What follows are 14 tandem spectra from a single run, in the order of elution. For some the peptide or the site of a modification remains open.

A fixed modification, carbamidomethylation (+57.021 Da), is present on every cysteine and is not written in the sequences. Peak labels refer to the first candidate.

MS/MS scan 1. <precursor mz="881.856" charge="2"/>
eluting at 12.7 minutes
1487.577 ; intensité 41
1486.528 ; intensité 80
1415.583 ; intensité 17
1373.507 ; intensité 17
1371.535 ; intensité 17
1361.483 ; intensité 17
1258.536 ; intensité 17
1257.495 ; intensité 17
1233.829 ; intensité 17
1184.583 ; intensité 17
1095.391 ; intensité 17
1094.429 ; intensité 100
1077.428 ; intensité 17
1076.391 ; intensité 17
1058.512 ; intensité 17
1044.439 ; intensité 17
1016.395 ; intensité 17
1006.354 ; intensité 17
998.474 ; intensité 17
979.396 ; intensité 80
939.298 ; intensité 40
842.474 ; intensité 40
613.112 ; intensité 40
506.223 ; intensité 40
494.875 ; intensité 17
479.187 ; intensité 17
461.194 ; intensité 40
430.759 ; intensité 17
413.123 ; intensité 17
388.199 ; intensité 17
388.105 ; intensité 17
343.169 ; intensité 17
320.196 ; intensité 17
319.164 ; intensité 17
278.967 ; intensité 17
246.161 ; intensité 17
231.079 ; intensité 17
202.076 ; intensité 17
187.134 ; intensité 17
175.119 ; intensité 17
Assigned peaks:
| m/z | ion |
|---|---|
| 175.119 | y1+ |
| 506.223 | b4+ |
| 979.396 | y9+ |
| 1076.391 | y10-H2O+ |
| 1094.429 | y10+ |
| 1257.495 | y11+ |
| 1371.535 | y12+ |
| 1486.528 | y13+ |
Sequence: YLDNYDGDEDTSEAR
Match probability: 90%
Modified residues: none; Monoisotopic mass: 1761.6966 Da; Bonds covered: 6 of 14

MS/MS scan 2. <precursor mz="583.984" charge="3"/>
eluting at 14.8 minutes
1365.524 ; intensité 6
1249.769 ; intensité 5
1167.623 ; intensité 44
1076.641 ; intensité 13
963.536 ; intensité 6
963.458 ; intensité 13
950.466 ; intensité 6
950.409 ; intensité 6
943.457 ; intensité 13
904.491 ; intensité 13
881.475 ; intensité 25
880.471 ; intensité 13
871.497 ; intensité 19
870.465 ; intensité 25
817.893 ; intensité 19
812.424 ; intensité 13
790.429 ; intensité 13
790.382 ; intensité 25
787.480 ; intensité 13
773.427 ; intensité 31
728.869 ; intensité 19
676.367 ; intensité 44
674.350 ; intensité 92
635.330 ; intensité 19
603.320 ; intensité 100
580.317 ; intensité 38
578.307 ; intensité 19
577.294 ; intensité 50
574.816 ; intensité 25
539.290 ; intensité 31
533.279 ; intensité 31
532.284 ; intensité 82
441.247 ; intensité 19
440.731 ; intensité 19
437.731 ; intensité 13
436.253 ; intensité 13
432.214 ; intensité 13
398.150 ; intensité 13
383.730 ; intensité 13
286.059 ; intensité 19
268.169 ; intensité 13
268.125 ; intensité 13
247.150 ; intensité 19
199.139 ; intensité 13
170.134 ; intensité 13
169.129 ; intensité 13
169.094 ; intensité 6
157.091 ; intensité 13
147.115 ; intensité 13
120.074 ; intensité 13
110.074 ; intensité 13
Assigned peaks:
| m/z | ion |
|---|---|
| 110.074 | immonium H |
| 440.731 | b8++ |
| 532.284 | y6+ |
| 578.307 | parent-NH3+++ |
| 603.320 | y7+ |
| 674.350 | y8+ |
| 773.427 | y9+ |
| 870.465 | y10+ |
| 880.471 | b8+ |
Sequence: HGKPVVFDPVAAGASAAR
Match probability: 90%
Modified residues: none; Monoisotopic mass: 1748.9322 Da; Bonds covered: 5 of 17

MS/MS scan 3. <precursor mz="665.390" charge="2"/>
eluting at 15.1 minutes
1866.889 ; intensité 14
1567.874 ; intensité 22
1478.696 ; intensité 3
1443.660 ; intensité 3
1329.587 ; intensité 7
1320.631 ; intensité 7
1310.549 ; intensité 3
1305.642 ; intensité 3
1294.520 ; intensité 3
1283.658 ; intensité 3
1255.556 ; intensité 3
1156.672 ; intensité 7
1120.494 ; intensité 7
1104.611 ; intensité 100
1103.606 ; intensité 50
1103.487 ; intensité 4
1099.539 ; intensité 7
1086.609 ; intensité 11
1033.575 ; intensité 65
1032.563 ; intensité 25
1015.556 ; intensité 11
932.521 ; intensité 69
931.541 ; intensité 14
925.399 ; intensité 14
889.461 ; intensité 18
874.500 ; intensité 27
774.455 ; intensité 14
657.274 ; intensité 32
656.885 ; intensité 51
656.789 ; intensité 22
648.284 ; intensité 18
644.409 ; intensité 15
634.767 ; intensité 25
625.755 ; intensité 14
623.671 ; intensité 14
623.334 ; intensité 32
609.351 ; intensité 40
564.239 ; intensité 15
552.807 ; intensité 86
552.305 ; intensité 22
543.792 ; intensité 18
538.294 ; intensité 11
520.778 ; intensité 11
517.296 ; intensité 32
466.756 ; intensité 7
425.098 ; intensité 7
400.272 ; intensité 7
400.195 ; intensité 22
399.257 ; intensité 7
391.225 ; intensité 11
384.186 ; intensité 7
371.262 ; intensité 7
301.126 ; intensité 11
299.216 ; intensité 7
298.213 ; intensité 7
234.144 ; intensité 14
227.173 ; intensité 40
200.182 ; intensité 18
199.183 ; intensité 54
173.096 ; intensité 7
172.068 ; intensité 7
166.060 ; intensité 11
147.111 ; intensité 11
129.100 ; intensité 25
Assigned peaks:
| m/z | ion |
|---|---|
| 199.183 | a2+ |
| 227.173 | b2+ |
| 298.213 | b3+ |
| 371.262 | a4+ |
| 399.257 | b4+ |
| 543.792 | y10-NH3++ |
| 552.305 | y10++ |
| 644.409 | y5+ |
| 656.885 | parent-NH3++ |
| 874.500 | y7+ |
| 1015.556 | y9-NH3+ |
| 1032.563 | y9+ |
| 1103.606 | y10+ |
Sequence: LLATGTEDKLIR
Match probability: 90%
Modified residues: none; Monoisotopic mass: 1328.7664 Da; Bonds covered: 5 of 11

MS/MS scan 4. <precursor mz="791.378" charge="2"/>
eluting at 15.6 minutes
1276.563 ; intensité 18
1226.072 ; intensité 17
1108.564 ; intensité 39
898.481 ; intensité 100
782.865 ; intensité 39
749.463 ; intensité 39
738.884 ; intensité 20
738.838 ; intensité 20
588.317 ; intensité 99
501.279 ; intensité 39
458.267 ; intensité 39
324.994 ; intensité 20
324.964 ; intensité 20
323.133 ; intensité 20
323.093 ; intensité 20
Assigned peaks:
| m/z | ion |
|---|---|
| 501.279 | y4+ |
| 588.317 | y5+ |
| 782.865 | parent-NH3++ |
| 898.481 | y8+ |
Sequence: (pyro)-QLDSEQPNVSPQTR
Match probability: 60%

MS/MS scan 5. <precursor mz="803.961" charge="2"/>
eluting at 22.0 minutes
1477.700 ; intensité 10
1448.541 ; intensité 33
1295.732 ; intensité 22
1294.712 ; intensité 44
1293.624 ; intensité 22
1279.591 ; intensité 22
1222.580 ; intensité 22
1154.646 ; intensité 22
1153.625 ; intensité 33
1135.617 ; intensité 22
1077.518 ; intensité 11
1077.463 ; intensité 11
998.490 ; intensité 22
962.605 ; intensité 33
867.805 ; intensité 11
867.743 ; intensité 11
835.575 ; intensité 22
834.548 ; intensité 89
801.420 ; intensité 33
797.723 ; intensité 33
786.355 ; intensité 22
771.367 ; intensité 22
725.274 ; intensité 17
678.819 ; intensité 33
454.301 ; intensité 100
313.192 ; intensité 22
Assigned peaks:
| m/z | ion |
|---|---|
| 313.192 | b4+ |
| 454.301 | y4+ |
| 834.548 | y8+ |
| 962.605 | y10+ |
| 1135.617 | b14-H2O+ |
| 1153.625 | b14+ |
Sequence: VGGVGSSTGAPAVLPPLK
Match probability: 60%

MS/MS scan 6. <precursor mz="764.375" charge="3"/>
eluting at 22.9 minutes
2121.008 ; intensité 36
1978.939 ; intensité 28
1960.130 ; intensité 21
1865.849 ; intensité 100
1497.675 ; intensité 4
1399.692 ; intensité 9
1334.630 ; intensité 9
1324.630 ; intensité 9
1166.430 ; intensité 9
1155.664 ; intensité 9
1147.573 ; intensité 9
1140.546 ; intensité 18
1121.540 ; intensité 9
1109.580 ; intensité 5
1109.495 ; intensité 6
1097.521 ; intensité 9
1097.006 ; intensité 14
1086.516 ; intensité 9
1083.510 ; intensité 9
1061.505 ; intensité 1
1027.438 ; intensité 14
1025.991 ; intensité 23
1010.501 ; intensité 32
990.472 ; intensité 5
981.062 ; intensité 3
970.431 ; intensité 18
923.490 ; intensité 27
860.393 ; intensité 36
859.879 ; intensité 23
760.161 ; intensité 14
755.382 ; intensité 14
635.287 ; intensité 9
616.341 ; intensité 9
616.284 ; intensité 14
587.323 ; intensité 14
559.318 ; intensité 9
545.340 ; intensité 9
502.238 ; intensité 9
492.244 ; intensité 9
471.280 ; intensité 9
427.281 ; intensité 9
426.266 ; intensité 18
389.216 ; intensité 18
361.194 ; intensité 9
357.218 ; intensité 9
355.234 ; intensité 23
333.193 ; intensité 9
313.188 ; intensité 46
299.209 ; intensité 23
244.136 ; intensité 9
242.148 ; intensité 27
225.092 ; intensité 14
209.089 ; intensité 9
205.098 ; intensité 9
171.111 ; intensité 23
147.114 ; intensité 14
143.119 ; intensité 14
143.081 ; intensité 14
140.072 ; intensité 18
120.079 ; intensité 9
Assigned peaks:
| m/z | ion |
|---|---|
| 120.079 | immonium F |
| 143.081 | AA internal |
| 143.119 | a2+ |
| 147.114 | y1+ |
| 171.111 | b2+ |
| 205.098 | FG internal |
| 242.148 | b3+ |
| 313.188 | b4+ |
| 389.216 | AIFG internal |
| 426.266 | b5+ |
| 859.879 | y16++ |
| 923.490 | y9+ |
| 1010.501 | y10+ |
| 1147.573 | y11+ |
| 1865.849 | y17+ |
| 1978.939 | y18+ |
| 2121.008 | y20+ |
Sequence: VAAAIFGDFDHHSPVASYTSAK
Match probability: 90%
Modified residues: none; Monoisotopic mass: 2290.1018 Da; Bonds covered: 9 of 21

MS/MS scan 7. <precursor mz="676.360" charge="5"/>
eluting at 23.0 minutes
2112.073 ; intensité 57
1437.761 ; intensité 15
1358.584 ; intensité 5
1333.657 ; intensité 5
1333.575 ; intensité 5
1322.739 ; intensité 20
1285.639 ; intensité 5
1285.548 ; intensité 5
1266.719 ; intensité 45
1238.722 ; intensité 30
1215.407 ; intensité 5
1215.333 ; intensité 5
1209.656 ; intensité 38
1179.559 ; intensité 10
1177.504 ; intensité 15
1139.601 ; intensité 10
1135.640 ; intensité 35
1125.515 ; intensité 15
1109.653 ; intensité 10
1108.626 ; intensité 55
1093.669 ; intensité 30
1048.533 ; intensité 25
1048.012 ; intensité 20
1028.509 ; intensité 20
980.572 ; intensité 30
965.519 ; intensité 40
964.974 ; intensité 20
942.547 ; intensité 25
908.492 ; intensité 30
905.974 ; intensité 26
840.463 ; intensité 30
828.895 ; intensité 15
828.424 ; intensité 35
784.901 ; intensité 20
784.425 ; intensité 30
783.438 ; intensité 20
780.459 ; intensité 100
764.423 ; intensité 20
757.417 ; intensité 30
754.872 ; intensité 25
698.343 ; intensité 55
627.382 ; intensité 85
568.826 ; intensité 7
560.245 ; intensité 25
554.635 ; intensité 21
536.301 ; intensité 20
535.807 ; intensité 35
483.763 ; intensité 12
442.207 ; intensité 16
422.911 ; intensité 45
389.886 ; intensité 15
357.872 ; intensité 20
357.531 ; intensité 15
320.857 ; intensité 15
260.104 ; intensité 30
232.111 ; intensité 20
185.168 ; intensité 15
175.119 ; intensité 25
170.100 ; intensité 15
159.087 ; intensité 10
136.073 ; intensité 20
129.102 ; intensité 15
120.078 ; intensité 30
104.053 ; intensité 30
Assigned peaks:
| m/z | ion |
|---|---|
| 104.053 | immonium M |
| 175.119 | y1+ |
| 357.531 | b9+++ |
| 389.886 | b10+++ |
| 422.911 | b11+++ |
| 535.807 | b9++ |
| 627.382 | y5+ |
| 784.425 | y14++ |
| 840.463 | b16++ |
| 905.974 | b17++ |
| 908.492 | y8+ |
| 942.547 | b8+ |
| 1028.509 | b19++ |
| 1048.012 | y20-NH3++ |
| 1108.626 | y10+ |
| 1209.656 | y11+ |
| 1238.722 | a11+ |
| 1266.719 | b11+ |
| 1322.739 | y12+ |
| 2112.073 | y20+ |
Sequence: RRPGQLPHQPVPASASMMNLTSLSGHPELLR
Match probability: 90%
Modified residues: none; Monoisotopic mass: 3376.7609 Da; Bonds covered: 12 of 30

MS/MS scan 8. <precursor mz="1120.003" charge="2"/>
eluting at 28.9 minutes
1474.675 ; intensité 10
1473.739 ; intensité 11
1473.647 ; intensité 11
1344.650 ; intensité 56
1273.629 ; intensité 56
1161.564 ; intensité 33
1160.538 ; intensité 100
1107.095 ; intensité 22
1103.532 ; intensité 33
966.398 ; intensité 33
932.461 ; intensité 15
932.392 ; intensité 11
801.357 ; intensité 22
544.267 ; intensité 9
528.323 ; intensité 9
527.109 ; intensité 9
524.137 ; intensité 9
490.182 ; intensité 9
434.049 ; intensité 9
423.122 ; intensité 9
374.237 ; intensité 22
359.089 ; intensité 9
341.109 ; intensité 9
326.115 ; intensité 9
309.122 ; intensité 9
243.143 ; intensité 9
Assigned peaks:
| m/z | ion |
|---|---|
| 374.237 | y3+ |
| 932.461 | y7+ |
| 966.398 | b8+ |
| 1103.532 | y9+ |
| 1160.538 | y10+ |
| 1273.629 | y11+ |
| 1344.650 | y12+ |
| 1473.739 | y13+ |
Sequence: FCSEIEEALGGNDEQWQVK
Match probability: 90%
Modified residues: only the fixed ones; Monoisotopic mass: 2237.9899 Da; Bonds covered: 7 of 18

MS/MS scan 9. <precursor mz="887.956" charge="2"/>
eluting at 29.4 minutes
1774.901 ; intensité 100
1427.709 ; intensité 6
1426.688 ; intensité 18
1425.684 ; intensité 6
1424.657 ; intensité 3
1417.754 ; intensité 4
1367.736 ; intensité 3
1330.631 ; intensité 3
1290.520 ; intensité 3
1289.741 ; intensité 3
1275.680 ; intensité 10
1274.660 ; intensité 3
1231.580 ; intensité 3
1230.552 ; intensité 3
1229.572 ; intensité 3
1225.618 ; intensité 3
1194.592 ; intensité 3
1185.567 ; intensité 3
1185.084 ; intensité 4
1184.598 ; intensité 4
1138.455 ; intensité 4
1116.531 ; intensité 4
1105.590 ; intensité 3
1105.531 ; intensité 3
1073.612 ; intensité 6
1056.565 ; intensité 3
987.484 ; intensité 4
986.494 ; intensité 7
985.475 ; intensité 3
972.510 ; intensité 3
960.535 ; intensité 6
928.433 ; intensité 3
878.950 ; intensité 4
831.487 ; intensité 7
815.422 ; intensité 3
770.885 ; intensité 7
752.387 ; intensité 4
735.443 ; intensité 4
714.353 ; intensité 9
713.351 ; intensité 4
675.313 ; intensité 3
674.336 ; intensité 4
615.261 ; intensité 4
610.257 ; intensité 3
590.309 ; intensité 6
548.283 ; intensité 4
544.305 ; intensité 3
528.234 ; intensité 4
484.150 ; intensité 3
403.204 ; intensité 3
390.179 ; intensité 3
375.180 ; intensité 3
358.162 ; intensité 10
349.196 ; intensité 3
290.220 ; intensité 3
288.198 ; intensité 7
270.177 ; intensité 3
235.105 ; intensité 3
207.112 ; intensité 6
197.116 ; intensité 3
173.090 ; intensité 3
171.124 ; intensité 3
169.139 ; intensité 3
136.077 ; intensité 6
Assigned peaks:
| m/z | ion |
|---|---|
| 358.162 | b3+ |
| 590.309 | y5+ |
| 615.261 | b5+ |
| 831.487 | y7+ |
| 878.950 | parent-H2O++ |
| 960.535 | y8+ |
| 1073.612 | y9+ |
| 1417.754 | y12+ |
| 1774.901 | parent+ |
Sequence: (ac)-SDLQESLEKLSINEK
Match probability: 90%
Modified residues: acetylation on the N-terminus; Monoisotopic mass: 1773.8996 Da; Bonds covered: 6 of 14

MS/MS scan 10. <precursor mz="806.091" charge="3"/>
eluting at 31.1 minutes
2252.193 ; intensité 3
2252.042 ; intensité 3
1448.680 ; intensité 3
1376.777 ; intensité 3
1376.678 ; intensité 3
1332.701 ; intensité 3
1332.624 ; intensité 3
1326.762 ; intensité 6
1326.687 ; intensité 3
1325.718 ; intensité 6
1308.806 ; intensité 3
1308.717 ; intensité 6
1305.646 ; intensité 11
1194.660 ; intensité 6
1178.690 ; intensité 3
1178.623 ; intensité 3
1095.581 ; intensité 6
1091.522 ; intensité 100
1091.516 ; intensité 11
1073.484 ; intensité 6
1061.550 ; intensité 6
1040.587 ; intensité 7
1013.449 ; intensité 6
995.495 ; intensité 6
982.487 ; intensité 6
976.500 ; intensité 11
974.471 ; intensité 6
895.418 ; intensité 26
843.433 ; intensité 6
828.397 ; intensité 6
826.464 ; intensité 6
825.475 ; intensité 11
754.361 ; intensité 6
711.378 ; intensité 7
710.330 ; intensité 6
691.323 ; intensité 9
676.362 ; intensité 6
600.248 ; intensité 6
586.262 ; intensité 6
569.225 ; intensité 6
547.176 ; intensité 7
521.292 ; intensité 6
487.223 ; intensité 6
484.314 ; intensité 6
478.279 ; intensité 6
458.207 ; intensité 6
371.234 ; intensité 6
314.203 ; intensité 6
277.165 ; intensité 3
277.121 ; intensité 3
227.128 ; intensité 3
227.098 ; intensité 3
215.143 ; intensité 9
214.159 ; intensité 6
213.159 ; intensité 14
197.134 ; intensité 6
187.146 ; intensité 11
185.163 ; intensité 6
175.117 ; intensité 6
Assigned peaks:
| m/z | ion |
|---|---|
| 185.163 | a2+ |
| 213.159 | b2+ |
| 314.203 | b3+ |
| 371.234 | b4+ |
| 484.314 | b5+ |
| 825.475 | b9+ |
| 1040.587 | b11+ |
| 1091.516 | y9+ |
| 1194.660 | b13-H2O+ |
| 1305.646 | y11+ |
| 1308.717 | b14-NH3+ |
| 1325.718 | b14+ |
| 1376.678 | y12+ |
Sequence: VITGIGNGLNTATIPVWQSEMSK
Match probability: 90%
Modified residues: none; Monoisotopic mass: 2415.2468 Da; Bonds covered: 8 of 22

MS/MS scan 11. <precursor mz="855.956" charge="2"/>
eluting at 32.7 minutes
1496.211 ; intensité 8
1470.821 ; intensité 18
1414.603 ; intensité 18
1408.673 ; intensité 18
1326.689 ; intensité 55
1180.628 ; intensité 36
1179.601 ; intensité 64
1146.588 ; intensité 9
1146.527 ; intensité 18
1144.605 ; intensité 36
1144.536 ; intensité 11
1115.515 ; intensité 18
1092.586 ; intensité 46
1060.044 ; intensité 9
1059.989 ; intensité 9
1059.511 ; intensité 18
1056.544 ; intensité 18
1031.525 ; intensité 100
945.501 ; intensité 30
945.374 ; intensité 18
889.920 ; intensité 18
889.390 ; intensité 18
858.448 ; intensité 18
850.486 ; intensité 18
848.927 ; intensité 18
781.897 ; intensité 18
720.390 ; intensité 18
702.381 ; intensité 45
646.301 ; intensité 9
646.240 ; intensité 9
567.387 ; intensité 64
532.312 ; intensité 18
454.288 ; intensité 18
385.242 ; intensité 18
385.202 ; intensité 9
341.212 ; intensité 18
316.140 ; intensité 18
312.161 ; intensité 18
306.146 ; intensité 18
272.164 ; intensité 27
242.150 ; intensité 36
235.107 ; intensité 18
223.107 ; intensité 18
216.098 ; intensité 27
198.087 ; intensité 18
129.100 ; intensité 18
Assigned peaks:
| m/z | ion |
|---|---|
| 272.164 | b3+ |
| 385.242 | b4+ |
| 532.312 | b5+ |
| 702.381 | y6+ |
| 720.390 | y13++ |
| 945.501 | y9+ |
| 1092.586 | y10+ |
| 1179.601 | y11+ |
| 1326.689 | y12+ |
Sequence: TGIIFSFSGVPTESLR
Match probability: 90%
Modified residues: none; Monoisotopic mass: 1709.8988 Da; Bonds covered: 6 of 15

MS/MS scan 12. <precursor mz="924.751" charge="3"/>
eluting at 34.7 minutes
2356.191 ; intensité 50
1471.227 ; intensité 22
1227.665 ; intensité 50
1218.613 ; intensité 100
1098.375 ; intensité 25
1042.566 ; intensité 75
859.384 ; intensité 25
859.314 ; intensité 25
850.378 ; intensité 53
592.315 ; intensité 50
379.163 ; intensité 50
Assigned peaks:
| m/z | ion |
|---|---|
| 379.163 | b3+ |
| 592.315 | y6+ |
| 850.378 | b7+ |
| 1218.613 | y12+ |
Sequence: TYNDWAVQCTWEGDNNILGMSIGK
Match probability: 60%

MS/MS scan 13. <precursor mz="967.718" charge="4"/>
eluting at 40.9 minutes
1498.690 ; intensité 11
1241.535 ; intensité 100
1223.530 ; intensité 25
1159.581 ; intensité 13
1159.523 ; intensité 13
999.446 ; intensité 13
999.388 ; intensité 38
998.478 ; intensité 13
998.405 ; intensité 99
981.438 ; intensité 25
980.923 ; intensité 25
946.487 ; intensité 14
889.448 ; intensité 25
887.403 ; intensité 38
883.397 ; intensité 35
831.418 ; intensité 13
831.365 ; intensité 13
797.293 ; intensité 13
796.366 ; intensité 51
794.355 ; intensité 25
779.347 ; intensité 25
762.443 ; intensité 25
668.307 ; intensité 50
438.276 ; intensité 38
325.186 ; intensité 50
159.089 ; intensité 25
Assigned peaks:
| m/z | ion |
|---|---|
| 438.276 | IPLN internal |
| 668.307 | y6+ |
| 779.347 | y8-NH3+ |
| 796.366 | y8+ |
| 883.397 | y9+ |
| 889.448 | y18++ |
| 1223.530 | y13-H2O+ |
| 1241.535 | y13+ |
Sequence: FLNGGDVKAEEDQTTWWIPLNIVGSVDSGASDFSGR
Match probability: 60%

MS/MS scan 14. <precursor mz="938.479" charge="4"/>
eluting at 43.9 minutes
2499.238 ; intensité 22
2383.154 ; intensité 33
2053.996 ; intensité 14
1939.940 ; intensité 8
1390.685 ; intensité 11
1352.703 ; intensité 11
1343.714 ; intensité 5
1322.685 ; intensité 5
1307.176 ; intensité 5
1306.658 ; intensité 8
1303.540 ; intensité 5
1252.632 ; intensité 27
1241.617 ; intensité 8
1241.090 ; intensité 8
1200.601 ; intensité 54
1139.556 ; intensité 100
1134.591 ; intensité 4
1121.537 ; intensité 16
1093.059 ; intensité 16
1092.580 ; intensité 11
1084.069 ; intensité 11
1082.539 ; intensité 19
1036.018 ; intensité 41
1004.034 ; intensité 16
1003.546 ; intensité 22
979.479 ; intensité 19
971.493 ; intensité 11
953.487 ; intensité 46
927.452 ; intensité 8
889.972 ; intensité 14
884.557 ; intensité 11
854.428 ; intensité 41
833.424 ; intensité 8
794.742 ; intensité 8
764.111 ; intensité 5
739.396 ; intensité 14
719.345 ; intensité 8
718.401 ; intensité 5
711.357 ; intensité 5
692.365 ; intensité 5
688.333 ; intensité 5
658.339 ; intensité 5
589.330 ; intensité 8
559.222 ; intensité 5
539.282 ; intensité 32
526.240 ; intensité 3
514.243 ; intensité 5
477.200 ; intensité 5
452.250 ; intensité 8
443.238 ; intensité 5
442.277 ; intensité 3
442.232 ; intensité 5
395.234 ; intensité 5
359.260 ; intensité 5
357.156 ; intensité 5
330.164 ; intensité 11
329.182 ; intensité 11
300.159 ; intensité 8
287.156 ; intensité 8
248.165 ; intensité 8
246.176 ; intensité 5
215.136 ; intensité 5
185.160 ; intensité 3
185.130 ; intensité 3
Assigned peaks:
| m/z | ion |
|---|---|
| 185.130 | LA internal |
| 248.165 | y2+ |
| 330.164 | LTD internal |
| 395.234 | y3+ |
| 452.250 | y4+ |
| 539.282 | y5+ |
| 719.345 | b6+ |
| 739.396 | y7+ |
| 854.428 | y8+ |
| 953.487 | y9+ |
| 979.479 | b19++ |
| 1036.018 | b20++ |
| 1082.539 | y10+ |
| 1084.069 | b21-NH3++ |
| 1092.580 | b21++ |
| 1121.537 | y11-H2O+ |
| 1134.591 | b22-NH3++ |
| 1139.556 | y11+ |
| 1200.601 | b23++ |
| 1241.617 | b24-NH3++ |
| 1252.632 | y12+ |
| 1306.658 | b25++ |
| 1390.685 | b27-H2O++ |
| 1939.940 | b19-H2O+ |
| 2053.996 | b20-NH3+ |
| 2383.154 | b23-NH3+ |
| 2499.238 | b24+ |
Sequence: QNPEHIGGFLSDGGVHQLALLTDVLGEVDTVSGFTK
Match probability: 90%
Modified residues: none; Monoisotopic mass: 3749.8901 Da; Bonds covered: 15 of 35

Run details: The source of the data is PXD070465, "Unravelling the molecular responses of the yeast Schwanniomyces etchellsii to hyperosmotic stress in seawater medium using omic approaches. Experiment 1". Sample details: organism: Schwanniomyces etchellsii; strain: CECT 11406; material: yeast cells. Proteins were proteolysed with trypsin. The instrument was TripleTOF 6600+.